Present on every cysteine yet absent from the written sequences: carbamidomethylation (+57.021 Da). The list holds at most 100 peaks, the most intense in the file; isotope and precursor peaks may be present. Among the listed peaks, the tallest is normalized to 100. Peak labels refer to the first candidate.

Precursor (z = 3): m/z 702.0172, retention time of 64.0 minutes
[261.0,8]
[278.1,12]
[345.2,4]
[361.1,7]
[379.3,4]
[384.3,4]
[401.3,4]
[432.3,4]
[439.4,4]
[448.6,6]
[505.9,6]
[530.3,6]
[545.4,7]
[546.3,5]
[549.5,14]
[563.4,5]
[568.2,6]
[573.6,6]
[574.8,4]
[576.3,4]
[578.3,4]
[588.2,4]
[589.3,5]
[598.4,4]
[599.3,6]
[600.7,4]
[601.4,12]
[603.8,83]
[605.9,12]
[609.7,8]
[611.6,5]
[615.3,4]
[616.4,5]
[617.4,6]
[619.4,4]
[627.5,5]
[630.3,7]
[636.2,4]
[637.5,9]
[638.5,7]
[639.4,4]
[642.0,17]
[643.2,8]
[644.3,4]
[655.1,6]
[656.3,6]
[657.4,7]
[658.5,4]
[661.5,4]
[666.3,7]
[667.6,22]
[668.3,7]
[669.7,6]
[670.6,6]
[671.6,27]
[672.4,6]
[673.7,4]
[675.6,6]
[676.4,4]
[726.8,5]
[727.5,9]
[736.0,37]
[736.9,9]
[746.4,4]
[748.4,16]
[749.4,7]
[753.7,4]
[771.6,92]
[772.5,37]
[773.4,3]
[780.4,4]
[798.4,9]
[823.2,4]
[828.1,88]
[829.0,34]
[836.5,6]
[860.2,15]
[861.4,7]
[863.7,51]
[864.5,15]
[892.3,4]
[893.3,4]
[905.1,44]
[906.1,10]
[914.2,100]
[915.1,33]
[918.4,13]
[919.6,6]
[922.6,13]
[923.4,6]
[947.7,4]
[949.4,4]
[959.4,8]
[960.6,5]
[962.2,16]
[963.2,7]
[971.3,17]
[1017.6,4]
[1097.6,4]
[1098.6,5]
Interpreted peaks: 401.3 y3; 530.3 y4; 780.4 y6; 1097.6 y9; 549.5 y9 2+; 605.9 y10 2+; 671.6 y11 2+; 736.0 y12 2+; 771.6 y13 2+; 828.1 y14 2+; 863.7 y15 2+; 914.2 y16 2+; 609.7 y16 3+; 971.3 y17 2+; 278.1 b2; 563.4 b5; 905.1 y16-H2O 2+; 962.2 y17-H2O 2+
Suggested sequence: YNTALAEMLSDDHLELIR
Estimated confidence: very strong
Formula: C91H146N24O31S
Theoretical neutral mass: 2103.0307 Da
Mass error: -0.4 ppm
Bonds covered: 12 of 17
Organism: Trypanosoma cruzi
Order taken from the database: S10-D12, H13-L14, L16-R18

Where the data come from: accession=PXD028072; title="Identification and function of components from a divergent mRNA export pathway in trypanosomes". The specimen is from Trypanosoma cruzi Dm28c. The sample: strain: Dm28c; genotype: wild type. Digestion of the proteins employed trypsin. The mass spectrometer was LTQ Orbitrap XL ETD. Expect fragment mass errors of up to 0.5 m/z.